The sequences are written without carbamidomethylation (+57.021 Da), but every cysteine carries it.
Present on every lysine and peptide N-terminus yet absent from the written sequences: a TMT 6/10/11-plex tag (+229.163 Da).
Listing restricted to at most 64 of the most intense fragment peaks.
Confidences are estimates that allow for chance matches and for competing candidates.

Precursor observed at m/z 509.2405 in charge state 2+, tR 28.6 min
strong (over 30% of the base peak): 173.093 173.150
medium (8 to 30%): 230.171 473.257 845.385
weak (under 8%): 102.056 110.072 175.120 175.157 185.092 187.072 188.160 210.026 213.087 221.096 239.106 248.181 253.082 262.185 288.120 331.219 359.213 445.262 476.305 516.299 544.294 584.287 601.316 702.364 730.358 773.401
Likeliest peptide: ENAGEDPG
P(correct): 99%
Calculated monoisotopic mass: 1016.4614 Da; Intensity explained: 46%; Backbone bonds with an ion: 6 of 7; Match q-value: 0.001; Protein match: Dermcidin (DCD, P81605); Species: Homo sapiens; Neutral mass: 1016.466 Da; Stretches of unproven order: P7-G8
Fragment ions: 173.09 = y2, 230.17 = cleaved tag, 845.39 = b6, 473.26 = b2, 601.32 = b4, 730.36 = b5, 359.21 = b1, 702.36 = a5, 544.29 = b3, 516.30 = a3, 331.22 = a1, 288.12 = y3, 102.06 = imm(E), 445.26 = a2, 584.29 = b4-17

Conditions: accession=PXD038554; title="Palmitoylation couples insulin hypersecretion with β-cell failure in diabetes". The sample originates from Mus musculus. Experimental condition: material: pancreatic islets; extract: acyl-RAC palmitoylated protein enrichment. enzyme=trypsin. Mass spectrometer used: Q Exactive HF.